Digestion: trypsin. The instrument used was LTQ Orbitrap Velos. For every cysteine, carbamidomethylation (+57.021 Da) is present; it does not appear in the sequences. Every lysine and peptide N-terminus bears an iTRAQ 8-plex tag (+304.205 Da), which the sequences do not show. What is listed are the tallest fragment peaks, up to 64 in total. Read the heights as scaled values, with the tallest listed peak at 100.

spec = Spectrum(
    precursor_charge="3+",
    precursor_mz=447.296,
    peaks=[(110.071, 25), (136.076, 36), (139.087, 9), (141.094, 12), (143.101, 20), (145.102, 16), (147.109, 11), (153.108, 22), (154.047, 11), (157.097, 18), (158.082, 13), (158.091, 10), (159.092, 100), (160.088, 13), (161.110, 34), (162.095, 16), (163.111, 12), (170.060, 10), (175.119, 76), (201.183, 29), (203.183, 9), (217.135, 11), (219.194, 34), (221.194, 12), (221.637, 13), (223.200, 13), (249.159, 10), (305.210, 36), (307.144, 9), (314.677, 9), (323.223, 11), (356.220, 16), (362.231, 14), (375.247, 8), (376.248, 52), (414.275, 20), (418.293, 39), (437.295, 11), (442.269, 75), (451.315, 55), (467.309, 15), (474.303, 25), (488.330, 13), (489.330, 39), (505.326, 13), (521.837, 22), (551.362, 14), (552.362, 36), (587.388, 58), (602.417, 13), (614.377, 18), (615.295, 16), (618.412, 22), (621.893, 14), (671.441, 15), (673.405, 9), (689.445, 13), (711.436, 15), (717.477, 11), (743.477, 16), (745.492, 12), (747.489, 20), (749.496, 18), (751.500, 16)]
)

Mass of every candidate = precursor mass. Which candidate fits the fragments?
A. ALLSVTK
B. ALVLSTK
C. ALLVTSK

A fits best. Compare the matched b and y ions: 6 for A, 4 for B and 4 for C.

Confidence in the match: 99%
Explained peaks:
m/z 305.210: cleaved tag
m/z 376.248: b1
m/z 451.315: y1
m/z 474.303: y6-NH3++
m/z 489.330: b2
m/z 552.362: y2
m/z 602.417: b3
m/z 671.441: b4-H2O
m/z 689.445: b4